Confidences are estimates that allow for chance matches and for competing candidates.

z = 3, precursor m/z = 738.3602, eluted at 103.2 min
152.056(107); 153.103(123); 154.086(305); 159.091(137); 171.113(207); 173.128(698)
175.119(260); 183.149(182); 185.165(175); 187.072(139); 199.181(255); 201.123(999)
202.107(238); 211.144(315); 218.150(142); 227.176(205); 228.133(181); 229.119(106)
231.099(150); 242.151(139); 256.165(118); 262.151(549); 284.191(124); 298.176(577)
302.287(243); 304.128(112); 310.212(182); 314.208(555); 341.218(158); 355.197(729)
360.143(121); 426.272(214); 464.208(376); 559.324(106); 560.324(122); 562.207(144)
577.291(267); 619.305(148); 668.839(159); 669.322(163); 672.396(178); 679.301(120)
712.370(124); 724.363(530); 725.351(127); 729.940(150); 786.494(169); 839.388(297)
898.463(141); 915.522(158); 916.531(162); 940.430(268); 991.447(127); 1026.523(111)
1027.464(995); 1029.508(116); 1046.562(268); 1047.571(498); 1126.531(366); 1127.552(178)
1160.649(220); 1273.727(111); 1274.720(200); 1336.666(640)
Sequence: [Formyl]-GVIGYTEEPLVSTDFISDSR
How sure: strong
Next best: nothing close
Modified residues: formylation on the N-terminus
Precursor error: +2.4 ppm
Bond coverage: 13 of 19
Protein: Glyceraldehyde-3-phosphate dehydrogenase (GAP, D7FSU9)
Location: 315-334
Neutral mass: 2212.059 Da
Residues the ladder does not order: G1-I3, Y5-T6, P9-L10, S17-D18
Fragment annotation:
175.119 y1
262.151 y2
464.208 y4
577.291 y5
724.363 y6
839.388 y7
940.430 y8
1027.464 y9
1126.531 y10
1336.666 y12
668.839 y12²⁺
298.176 b3
355.197 b4
619.305 b6
310.212 int PLV

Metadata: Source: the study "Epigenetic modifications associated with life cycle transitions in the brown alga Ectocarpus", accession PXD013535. The sample under study is from Ectocarpus siliculosus. The sample: strain: Ec32; material: histones from isolated nuclei; extract: acid-extracted histones, SDS-PAGE gel band, protease digest. Proteolysis was carried out with trypsin. Fragment spectra were generated by HCD and measured on Q Exactive HF-X.